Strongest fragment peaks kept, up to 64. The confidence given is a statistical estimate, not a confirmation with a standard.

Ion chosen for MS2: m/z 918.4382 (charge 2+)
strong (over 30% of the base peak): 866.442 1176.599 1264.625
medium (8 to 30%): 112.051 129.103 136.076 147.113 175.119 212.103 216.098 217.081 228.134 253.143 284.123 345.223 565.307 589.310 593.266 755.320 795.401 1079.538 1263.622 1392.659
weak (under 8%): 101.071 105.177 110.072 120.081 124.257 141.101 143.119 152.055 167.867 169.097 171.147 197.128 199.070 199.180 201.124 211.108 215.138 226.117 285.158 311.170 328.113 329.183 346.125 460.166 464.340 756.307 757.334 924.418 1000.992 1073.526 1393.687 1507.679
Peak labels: 136.076 is imm Y | 175.119 is y1 | 199.070 is int(TD-H2O) | 211.108 is b2-NH3 | 212.103 is int(PN) | 216.098 is int(NT) | 217.081 is int(TD) | 228.134 is b2 | 285.158 is int(NVA) | 311.170 is b3-H2O | 328.113 is int(TDE-H2O) | 329.183 is b3 | 345.223 is y3 | 346.125 is int(TDE) | 460.166 is int(NTDE) | 757.334 is b7 | 795.401 is y6 | 866.442 is y7 | 1079.538 is y9 | 1176.599 is y10 | 1263.622 is y11 | 1264.625 is y11 isotope | 1392.659 is y12 | 1507.679 is y13
Interpretation: LNTDESPNVATE[Carbamidomethyl]YGIR
Posterior probability: 40%
Next best: something unlisted (60%)
Precursor neutral mass: 1834.862 Da

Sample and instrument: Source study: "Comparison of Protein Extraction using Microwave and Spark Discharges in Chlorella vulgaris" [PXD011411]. This one is from Chlorella vulgaris. Experimental condition: material: whole cells; treatment: spark discharge; extract: pellet; time: directly processed. Protease for the digest: trypsin. Note that the data were acquired on Q Exactive with HCD fragmentation.